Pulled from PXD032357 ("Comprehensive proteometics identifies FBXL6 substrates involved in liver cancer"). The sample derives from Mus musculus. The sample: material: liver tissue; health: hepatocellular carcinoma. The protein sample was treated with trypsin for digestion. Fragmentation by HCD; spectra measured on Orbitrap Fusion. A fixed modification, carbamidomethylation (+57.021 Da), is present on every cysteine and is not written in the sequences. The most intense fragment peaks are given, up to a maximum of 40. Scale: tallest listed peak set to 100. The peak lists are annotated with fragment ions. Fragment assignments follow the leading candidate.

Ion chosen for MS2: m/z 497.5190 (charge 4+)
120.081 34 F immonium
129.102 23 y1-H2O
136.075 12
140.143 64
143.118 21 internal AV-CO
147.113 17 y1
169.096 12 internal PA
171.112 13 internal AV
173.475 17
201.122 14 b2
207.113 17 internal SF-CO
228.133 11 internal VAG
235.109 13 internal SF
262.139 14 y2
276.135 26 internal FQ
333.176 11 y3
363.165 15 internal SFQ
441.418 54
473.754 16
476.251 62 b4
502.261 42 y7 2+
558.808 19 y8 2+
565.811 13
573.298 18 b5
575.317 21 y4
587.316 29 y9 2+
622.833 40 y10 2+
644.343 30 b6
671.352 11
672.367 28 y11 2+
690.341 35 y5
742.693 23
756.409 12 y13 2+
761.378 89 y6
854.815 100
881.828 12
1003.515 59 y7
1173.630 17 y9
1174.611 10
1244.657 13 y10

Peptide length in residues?
It contains 17 residues.

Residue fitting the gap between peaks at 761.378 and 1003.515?
The spacing of 242.137 matches lysine (K) with a diglycine remnant of ubiquitin, whose residue mass is 242.138.

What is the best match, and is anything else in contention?
ISFQPAVAGIK[GG]ADK[GG]ADK (probable, 90%)

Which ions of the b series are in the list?
b2, b4, b5 and b6.

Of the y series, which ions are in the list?
y1, y2, y3, y4, y5, y6, y7, y8, y9, y10, y11 and y13.